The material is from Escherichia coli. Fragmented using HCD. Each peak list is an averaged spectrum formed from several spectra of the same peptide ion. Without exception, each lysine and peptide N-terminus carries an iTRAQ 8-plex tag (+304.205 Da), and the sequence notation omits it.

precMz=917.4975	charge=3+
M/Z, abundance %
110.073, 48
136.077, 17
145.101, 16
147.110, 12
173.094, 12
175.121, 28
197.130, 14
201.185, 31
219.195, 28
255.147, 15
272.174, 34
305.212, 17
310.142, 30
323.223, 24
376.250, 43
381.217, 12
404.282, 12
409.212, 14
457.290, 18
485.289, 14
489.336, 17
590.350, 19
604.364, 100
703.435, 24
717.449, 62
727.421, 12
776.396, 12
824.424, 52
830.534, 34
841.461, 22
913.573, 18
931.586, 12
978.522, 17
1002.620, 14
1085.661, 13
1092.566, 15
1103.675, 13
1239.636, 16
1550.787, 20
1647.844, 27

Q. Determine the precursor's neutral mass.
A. 2749.471 Da; that is (m/z − 1.00728) times 3.

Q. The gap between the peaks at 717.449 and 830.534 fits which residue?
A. The spacing of 113.085 matches leucine or isoleucine (L/I), whose residue mass is 113.084.

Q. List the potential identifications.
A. ALDILTATPPDVFNHNLENVPR
Confidence: 99%

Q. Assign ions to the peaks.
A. imm H (110.07); int. TA-CO (145.10); int. TA (173.09); y1 (175.12); int. VP (197.13); y2-NH3 (255.15); y2 (272.17); cleaved tag (305.21); int. PPD (310.14); b1 (376.25); int. PPDV (409.21); y4 (485.29); b2 (489.34); b3 (604.36); b4 (717.45); y6 (727.42); y14++ (824.42); b5 (830.53); y7 (841.46); b6-H2O (913.57); b6 (931.59); y8 (978.52); b7 (1002.62); b8-H2O (1085.66); y9 (1092.57); b8 (1103.68); y10 (1239.64); y13 (1550.79); y14 (1647.84)

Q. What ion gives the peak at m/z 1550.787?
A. The peak at m/z 1550.787 is y13: the last 13 residues (PDVFNHNLENVPR), charge 1+.